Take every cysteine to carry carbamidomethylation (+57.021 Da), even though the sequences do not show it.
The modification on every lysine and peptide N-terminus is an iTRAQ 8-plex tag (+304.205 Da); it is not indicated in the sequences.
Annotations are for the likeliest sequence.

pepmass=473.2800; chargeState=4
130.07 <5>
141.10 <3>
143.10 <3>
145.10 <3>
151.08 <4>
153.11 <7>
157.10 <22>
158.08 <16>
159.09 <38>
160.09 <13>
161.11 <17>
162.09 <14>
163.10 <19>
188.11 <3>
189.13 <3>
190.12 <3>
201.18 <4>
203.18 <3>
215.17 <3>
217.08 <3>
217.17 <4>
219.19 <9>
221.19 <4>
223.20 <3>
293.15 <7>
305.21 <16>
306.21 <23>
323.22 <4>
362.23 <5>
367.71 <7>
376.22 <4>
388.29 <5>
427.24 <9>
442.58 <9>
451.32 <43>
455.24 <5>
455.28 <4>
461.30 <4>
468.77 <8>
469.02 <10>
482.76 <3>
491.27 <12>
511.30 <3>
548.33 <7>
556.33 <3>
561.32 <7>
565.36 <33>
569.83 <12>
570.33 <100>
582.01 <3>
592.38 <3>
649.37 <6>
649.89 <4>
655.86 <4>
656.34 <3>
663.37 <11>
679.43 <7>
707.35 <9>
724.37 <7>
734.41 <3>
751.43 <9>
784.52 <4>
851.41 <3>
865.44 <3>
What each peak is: 159.09 is imm. W, 217.08 is internal-TD, 362.23 is b1+, 367.71 is y3-NH3++, 376.22 is y3++, 451.32 is y1+, 468.77 is p-H2O++++, 469.02 is p-NH3++++, 491.27 is b2+, 548.33 is y2-NH3+, 561.32 is b5-H2O++, 565.36 is y2+, 570.33 is b5++, 592.38 is y4++, 649.89 is y5++, 663.37 is b6++, 707.35 is b4+, 734.41 is y3-NH3+, 751.43 is y3+
Best candidate: GETDKWNK
Match probability: 0.99
Modifications: only the fixed ones
Elemental formula: C63[13C]21H136N21[15N]3O24
Calculated monoisotopic mass: 1889.0775 Da
Intensity explained: 50%
Bonds covered: 7 of 7
Protein match: Adenosylhomocysteinase (PHATRDRAFT_18319, B7FT14)
Residues: 185-192
Taxon: Phaeodactylum tricornutum
Measured neutral mass: 1889.091 Da
Peptide ends: one end was not made by the enzyme

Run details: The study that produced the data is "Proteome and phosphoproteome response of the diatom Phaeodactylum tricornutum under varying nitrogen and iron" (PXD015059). The sample derives from Phaeodactylum tricornutum. Sample details: material: cells. Protein cleavage by trypsin. MS instrument: LTQ Orbitrap Velos.